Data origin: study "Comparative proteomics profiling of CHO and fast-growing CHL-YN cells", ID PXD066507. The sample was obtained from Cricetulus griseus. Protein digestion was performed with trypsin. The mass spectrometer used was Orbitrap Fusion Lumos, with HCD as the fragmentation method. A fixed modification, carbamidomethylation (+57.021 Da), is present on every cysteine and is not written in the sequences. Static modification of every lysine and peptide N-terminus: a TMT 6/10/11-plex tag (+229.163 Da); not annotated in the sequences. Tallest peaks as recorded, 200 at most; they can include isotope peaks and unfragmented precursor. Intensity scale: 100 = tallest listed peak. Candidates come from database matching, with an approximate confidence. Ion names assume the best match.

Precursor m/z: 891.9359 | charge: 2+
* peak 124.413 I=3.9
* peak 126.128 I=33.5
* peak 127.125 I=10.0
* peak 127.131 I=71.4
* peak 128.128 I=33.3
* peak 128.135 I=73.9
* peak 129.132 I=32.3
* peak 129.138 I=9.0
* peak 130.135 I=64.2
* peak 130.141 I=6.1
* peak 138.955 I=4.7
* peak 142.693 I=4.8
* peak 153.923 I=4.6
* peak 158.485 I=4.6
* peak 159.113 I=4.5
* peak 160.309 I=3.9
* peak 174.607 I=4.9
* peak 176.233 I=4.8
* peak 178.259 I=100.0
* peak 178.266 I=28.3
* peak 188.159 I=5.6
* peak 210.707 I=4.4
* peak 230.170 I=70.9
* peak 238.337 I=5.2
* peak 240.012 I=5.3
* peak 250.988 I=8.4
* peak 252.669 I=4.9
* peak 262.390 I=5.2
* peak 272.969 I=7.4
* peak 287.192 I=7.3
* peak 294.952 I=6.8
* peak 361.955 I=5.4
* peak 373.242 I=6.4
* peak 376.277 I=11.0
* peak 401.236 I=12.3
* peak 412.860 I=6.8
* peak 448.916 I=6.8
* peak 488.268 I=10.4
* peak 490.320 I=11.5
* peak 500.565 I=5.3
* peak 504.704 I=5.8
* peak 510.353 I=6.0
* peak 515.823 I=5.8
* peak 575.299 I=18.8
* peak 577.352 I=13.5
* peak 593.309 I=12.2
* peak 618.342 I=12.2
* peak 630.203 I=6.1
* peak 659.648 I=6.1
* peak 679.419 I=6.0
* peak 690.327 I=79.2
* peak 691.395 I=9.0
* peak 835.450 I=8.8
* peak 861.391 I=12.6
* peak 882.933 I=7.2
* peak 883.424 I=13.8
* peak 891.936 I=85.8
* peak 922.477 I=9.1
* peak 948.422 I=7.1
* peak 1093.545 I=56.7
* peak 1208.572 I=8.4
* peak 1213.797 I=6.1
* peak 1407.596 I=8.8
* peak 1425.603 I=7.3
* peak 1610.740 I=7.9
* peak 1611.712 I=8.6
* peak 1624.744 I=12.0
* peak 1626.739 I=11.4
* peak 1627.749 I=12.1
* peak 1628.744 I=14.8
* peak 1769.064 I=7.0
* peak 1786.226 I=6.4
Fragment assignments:
mz,ion
376.277,y1 +K
490.320,y2 +N
577.352,y3 +S
691.395,y4 +N
835.450,y6 +GS
922.477,y7 +S
1093.545,y9 +GN
1208.572,y10 +N(+0.98)
287.192,b1 +G
401.236,b2 +N
488.268,b3 +S
575.299,b4 +S
690.327,b5 +N(+0.98)
861.391,b7 +GN
948.422,b8 +S
1407.596,b13
373.242,a2
882.933,prec-H2O 2+
883.424,prec-NH3 2+
891.936,prec 2+
230.170,tag ion
126.128,reporter
127.125,reporter
127.131,reporter
128.128,reporter
128.135,reporter
129.132,reporter
129.138,reporter
130.135,reporter
130.141,reporter
Ranked matches:
#1 GNSSN(+0.98)GNSGSNSNK	confident
Modifications: deamidation on N5 | Molecular formula: C63[13C]8H117N21[15N]2O30 | Bond coverage: 11 of 13 | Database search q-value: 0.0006 | Precursor neutral mass: 1781.857 Da | Stretches of unproven order: G6-N7, G9-S10